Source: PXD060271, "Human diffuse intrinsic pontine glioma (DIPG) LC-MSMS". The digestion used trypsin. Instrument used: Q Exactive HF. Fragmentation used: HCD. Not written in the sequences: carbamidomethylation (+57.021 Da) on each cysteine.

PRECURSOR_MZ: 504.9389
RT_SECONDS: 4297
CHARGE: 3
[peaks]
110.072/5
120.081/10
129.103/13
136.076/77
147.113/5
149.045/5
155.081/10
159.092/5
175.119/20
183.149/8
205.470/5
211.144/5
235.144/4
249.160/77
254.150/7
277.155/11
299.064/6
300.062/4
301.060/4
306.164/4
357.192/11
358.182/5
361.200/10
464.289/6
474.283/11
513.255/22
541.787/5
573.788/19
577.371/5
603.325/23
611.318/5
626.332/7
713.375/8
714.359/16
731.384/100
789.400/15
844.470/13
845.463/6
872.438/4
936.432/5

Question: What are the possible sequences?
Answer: IPGVPIM(ox)YISNHR (confident)

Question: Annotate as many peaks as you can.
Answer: imm H = 110.072, imm Y = 136.076, y1 = 175.119, a2 = 183.149, b2 = 211.144, internal-PGV = 254.150, internal-PIM(ox) = 358.182, b5 = 464.289, y4 = 513.255, y9-CH4SO²⁺ = 541.787, y9²⁺ = 573.788, b6 = 577.371, internal-PGVPIM(ox) = 611.318, y5 = 626.332, y6 = 789.400, y7-CH4SO = 872.438, y7 = 936.432

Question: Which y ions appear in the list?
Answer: y1, y4, y5, y6, y7 and y9.

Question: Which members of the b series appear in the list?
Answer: b2, b5 and b6.

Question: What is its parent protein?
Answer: rRNA-processing protein FCF1 homolog (FCF1, Q9Y324), residues 171 to 183.